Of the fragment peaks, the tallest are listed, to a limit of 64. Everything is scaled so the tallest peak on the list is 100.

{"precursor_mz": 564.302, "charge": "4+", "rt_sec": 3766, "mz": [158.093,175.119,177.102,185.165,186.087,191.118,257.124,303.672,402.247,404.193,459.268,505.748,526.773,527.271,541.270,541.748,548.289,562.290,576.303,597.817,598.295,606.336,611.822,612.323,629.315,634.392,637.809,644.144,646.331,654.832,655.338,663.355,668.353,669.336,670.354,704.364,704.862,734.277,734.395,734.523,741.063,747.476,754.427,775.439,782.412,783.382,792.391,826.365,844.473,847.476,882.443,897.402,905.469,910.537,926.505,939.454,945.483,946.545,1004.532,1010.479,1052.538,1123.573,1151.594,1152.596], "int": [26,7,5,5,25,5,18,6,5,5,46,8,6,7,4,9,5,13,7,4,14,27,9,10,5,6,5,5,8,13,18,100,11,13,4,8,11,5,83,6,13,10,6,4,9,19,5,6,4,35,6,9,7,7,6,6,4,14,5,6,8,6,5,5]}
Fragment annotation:
158.093	a(2)
175.119	y(1)
186.087	b(2)
257.124	b(3)
303.672	y(5)^2
402.247	y(3)
404.193	b(4)
459.268	y(4)
541.748	b(10)^2
606.336	y(5)
646.331	y(6)-NH3
654.832	b(12)^2
655.338	b(12)^2+i
663.355	y(6)
704.364	b(13)^2
704.862	b(13)^2+i
734.395	y(7)
844.473	y(16)^2
847.476	y(8)
946.545	y(9)
Sequence: NAAFYSPHGHILVLAGFGNLR, 0.99
Cleavages seen: 13 of 20 | Organism: Mus musculus | Order taken from the database: N1-A2, S6-H10, N19-L20

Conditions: In terms of species, the sample is from Mus musculus. Recorded for this sample: material: tibialis anterior muscle (pooled); extract: diGly (K-ε-GG) ubiquitin remnant peptide enrichment. The protein sample was treated with trypsin for digestion. The instrument in this experiment was Orbitrap Fusion Lumos; ions were fragmented by HCD.